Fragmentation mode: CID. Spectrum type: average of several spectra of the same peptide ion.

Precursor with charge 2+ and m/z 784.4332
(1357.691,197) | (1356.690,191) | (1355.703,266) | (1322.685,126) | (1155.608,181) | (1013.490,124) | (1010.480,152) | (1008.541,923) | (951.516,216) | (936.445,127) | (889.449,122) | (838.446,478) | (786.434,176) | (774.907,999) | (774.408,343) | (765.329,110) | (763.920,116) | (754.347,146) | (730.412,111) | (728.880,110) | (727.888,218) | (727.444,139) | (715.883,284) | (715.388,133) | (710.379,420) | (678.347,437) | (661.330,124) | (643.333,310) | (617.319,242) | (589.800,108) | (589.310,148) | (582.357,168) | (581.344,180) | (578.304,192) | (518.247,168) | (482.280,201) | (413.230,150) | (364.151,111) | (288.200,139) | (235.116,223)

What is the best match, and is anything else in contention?
#1 IVAEFGLQEVGHIR	0.99

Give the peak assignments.
y(2) (288.200) | y(4) (482.280) | y(5) (581.344) | y(6) (710.379) | y(7) (838.446) | y(8) (951.516) | y(9) (1008.541) | y(10) (1155.608) | y(10)++ (578.304) | y(12) (1355.703) | y(12)++ (678.347) | y(13)++ (727.888) | b(4) (413.230) | b(6) (617.319) | b(7) (730.412) | y(12) isotope (1356.690) | y(12) 2nd isotope (1357.691)